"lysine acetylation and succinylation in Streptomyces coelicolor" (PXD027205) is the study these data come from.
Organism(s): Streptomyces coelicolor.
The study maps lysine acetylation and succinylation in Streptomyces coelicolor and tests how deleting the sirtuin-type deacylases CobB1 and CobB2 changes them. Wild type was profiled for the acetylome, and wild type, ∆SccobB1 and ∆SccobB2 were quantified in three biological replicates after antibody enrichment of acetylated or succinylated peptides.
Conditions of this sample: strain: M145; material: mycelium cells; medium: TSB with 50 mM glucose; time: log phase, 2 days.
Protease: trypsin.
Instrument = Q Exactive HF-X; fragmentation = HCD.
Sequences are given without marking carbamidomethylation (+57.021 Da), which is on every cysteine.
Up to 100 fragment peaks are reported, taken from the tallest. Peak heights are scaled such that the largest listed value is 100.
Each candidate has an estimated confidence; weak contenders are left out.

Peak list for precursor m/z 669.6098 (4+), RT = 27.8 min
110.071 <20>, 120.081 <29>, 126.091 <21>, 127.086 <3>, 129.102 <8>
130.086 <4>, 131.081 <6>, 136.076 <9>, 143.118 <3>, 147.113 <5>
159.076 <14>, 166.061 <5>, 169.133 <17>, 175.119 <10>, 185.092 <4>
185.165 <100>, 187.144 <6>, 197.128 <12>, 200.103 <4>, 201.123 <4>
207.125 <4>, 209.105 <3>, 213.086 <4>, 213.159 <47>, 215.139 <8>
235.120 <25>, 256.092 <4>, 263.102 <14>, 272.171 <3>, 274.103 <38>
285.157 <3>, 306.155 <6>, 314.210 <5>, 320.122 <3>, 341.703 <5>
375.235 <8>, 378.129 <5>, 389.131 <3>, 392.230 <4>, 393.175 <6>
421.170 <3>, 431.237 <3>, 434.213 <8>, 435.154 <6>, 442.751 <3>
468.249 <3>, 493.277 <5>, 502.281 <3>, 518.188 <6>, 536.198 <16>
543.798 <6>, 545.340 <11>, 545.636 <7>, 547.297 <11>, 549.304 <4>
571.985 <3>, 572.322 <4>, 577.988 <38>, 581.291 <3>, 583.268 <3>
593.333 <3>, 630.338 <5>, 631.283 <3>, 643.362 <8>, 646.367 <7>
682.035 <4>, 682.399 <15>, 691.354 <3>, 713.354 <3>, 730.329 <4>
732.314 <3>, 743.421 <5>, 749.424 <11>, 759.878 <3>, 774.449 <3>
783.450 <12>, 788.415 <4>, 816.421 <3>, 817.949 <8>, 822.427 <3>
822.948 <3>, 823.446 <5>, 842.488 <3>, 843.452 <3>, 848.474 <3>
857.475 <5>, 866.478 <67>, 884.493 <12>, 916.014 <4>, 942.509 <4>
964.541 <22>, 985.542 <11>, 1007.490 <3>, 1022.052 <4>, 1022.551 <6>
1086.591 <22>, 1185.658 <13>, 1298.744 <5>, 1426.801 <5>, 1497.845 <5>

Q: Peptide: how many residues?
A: Residues: 24.

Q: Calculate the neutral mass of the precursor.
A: 2674.410 Da, where the mass equals 4 times (m/z − 1.00728).

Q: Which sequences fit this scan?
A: VLTGDFDPVPHAQIVTTTTHK(+42.01)SLR
ID confidence: 99%

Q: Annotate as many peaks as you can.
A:
110.071: imm H
120.081: imm F
126.091: imm K(ac)-NH3
131.081: int(TG-CO)
143.118: imm K(ac)
159.076: int(TG)
169.133: int(PV-CO)
175.119: y1
185.092: int(DP-CO)
185.165: a2
187.144: int(LT-CO)
197.128: int(PV)
200.103: int(AQ)
201.123: int(VT)
207.125: int(PH-CO)
209.105: int(HA)
213.086: int(DP)
213.159: b2
215.139: int(LT)
235.120: int(PH)
256.092: int(TGD-H2O)
263.102: int(DF)
274.103: int(TGD)
306.155: int(PHA)
314.210: b3
320.122: int(GDF)
341.703: y5(2+)
375.235: y3
378.129: int(DFD)
392.230: y6(2+)
421.170: int(TGDF)
431.237: int(PVPH)
434.213: int(PHAQ)
435.154: int(GDFD)
442.751: y7(2+)
468.249: b5-H2O
493.277: y8(2+)
543.798: y9(2+)
545.340: y4
545.636: y14(3+)
547.297: int(PHAQI)
577.988: y15(3+)
593.333: y10(2+)
630.338: int(PVPHAQ)
643.362: y17(3+)
646.367: int(PHAQIV)
682.399: y5
749.424: y13(2+)
783.450: y6
817.949: y14(2+)
857.475: y15-H2O(2+)
866.478: y15(2+)
884.493: y7
916.014: y16(2+)
964.541: y17(2+)
985.542: y8
1022.052: y18(2+)
1022.551: y18(2+) 13C
1086.591: y9
1185.658: y10
1298.744: y11
1426.801: y12
1497.845: y13